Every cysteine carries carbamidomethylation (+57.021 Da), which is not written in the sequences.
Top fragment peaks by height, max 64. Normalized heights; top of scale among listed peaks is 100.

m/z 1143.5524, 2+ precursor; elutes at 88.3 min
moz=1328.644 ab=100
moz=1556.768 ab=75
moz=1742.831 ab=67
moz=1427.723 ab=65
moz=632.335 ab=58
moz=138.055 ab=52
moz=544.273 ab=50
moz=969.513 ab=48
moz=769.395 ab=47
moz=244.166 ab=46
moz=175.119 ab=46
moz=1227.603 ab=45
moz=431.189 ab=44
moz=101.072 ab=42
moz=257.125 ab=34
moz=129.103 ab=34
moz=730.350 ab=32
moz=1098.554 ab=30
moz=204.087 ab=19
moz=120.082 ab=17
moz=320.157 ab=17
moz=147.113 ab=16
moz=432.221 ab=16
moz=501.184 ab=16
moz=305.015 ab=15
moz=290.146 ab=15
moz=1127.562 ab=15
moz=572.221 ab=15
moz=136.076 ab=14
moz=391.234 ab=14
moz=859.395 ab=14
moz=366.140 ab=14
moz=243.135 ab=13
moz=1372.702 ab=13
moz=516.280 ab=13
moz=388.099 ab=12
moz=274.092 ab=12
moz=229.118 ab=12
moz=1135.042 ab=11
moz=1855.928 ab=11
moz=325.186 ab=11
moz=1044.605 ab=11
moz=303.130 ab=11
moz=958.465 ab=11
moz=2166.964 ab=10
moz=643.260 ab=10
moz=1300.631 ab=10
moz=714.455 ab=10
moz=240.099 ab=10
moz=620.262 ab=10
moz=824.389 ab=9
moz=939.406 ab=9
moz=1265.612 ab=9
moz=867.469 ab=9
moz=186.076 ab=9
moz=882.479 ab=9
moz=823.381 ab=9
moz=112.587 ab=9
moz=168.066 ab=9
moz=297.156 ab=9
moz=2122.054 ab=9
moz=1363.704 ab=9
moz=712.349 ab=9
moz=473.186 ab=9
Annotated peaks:
ion	m/z
immonium Q	101.07
y1	175.12
int(EV)	229.12
int(QQ)	257.13
b3	303.13
b4	431.19
y3	432.22
a5	516.28
b5	544.27
y5	632.34
b6-H2O	712.35
b6	730.35
y6	769.40
b7	859.40
y7	882.48
b8	958.47
y8	969.51
y9	1098.55
parent-NH3^2	1135.04
y10	1227.60
y11	1328.64
y12	1427.72
y13	1556.77
y14	1742.83
y15	1855.93
First choice: SSQQLWEVTEESLHSLQER
Reliability: very strong
Chemical formula: C97H152N28O36 | Cleavages seen: 14 of 18 | Protein match: ALS2 C-terminal-like protein (ALS2CL, Q60I27) | Protein positions: 56-74 | Precursor neutral mass: 2285.090 Da

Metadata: The biological material was derived from Homo sapiens. The sample: material: kidney tissue; method: LC-MS/MS, Q Exactive HF. The sample was digested using trypsin. Fragmentation = HCD.